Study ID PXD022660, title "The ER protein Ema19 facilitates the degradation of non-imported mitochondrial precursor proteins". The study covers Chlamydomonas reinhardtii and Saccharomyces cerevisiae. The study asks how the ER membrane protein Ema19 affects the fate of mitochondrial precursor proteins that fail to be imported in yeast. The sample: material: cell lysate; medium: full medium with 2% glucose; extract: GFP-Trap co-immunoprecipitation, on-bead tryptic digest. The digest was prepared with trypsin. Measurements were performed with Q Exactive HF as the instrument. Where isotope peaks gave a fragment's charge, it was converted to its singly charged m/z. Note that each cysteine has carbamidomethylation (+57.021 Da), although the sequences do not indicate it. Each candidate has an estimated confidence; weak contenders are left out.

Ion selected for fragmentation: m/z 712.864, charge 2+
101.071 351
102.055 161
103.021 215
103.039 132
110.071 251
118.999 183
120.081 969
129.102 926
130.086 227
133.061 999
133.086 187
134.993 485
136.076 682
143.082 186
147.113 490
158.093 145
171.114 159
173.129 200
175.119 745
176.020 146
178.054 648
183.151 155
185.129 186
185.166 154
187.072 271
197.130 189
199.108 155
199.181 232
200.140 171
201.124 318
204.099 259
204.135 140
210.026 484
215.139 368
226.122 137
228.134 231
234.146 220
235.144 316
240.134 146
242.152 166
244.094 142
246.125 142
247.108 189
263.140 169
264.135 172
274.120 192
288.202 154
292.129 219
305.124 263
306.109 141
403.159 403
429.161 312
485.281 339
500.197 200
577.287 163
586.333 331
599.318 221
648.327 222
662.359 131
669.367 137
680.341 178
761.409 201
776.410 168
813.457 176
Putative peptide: QYQIMIALDDSK 90%
Mods: none | Elemental formula: C62H101N15O21S | Calculated mass: 1423.7017 Da | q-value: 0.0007 | Precursor neutral mass: 1423.713 Da | Residues whose order the peaks leave open: Q1-Y2, Q3-M5, L8-D10
Fragment annotation: 147.113 (y1 +K) | 234.146 (y2 +S) | 577.287 (y5 +LDD) | 648.327 (y6 +A) | 761.409 (y7 +I) | 292.129 (b2 +QY) | 129.102 (y1-H2O) | 130.086 (y1-NH3) | 274.120 (b2-H2O) | 403.159 (b3-NH3) | 101.071 (a1) | 264.135 (a2) | 136.076 (imm(Y))